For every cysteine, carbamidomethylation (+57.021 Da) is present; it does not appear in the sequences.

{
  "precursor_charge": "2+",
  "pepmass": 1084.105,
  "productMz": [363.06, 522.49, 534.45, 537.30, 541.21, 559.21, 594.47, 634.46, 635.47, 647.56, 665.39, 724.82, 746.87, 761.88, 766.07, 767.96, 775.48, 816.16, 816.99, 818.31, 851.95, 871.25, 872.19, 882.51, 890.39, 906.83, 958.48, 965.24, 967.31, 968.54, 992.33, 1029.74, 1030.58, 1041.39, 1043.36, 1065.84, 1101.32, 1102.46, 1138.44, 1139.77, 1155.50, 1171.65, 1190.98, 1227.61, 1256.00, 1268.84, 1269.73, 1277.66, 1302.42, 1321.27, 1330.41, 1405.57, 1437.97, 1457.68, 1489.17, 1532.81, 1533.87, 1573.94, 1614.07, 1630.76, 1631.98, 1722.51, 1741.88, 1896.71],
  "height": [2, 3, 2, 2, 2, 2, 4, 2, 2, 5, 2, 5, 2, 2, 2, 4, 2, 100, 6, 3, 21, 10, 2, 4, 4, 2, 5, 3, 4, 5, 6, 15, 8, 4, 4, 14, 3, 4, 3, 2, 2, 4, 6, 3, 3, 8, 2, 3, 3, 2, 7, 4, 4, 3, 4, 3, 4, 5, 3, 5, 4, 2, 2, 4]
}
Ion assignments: 594.47 is y6, 665.39 is y7, 1029.74 is y11, 1171.65 is y13, 1268.84 is y14, 1533.87 is y17, 816.16 is y18++, 851.95 is y19++, 992.33 is y22++, 537.30 is b6, 634.46 is b7, 1573.94 is b18, 647.56 is y7-H2O, 1614.07 is y18-NH3, 968.54 is a11, 1030.58 is y11 isotope, 1269.73 is y14 isotope
Proposed sequence: [Acetyl]-AAPLAAPPPAPAAPPAVAPPAGPR 40%

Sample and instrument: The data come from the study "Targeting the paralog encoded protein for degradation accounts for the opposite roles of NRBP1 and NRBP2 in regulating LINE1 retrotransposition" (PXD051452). Origin (species): Homo sapiens. Conditions of this sample: strain: MCF-7; material: cells; extract: immunoprecipitate, in-gel trypsin digest. Digestion: trypsin. Fragment masses are of low resolution, good to about 0.5 m/z.